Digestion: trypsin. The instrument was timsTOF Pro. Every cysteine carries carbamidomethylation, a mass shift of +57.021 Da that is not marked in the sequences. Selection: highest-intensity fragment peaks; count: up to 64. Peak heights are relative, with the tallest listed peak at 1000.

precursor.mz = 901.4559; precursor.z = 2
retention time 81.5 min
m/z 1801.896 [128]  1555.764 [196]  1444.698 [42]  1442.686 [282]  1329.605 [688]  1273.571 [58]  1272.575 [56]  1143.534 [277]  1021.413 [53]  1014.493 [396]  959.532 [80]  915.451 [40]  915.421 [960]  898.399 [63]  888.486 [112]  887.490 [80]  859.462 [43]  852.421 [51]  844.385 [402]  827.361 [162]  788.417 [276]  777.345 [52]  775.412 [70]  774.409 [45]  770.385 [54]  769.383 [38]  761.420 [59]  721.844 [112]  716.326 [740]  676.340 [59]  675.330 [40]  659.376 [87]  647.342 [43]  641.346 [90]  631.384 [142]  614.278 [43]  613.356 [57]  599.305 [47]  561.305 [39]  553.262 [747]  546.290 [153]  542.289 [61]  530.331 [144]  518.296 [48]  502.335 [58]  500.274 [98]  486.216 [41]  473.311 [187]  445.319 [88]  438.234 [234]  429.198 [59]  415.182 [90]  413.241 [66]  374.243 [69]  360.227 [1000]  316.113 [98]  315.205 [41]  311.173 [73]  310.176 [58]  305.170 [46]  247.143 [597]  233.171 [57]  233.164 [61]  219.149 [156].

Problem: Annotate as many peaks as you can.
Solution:
y2	310.18
y4	438.23
y5	553.26
y6	716.33
y7	844.39
y8	915.42
y9	1014.49
y10	1143.53
y11	1272.58
y12	1329.61
y13	1442.69
y13++	721.84
y14	1555.76
b2	247.14
b3	360.23
b4	473.31
b5	530.33
b6	659.38
b7	788.42
b8	887.49
y7-NH3	827.36
y8-NH3	898.40
y14-H2O++	769.38
a2	219.15
a4	445.32
a5	502.34
a6	631.38
precursor	1801.90
GEE internal	316.11
FLI internal	374.24
LIGE internal	413.24
GEEV internal	415.18
IGEE internal	429.20
y11 13C	1273.57

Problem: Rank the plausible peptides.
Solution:
- VFLIGEEVAQYN(deam)GAYK (prob. 99%)

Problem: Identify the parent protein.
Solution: Pyruvate dehydrogenase E1 component subunit beta, mitochondrial (pdb1, Q09171), residues 58 to 73.

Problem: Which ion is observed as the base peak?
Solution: That peak, m/z 360.227, is b3: the first 3 residues (VFL), charge 1+.

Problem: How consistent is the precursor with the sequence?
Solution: Compared with the calculated m/z (901.4540), the error amounts to +2.1 ppm.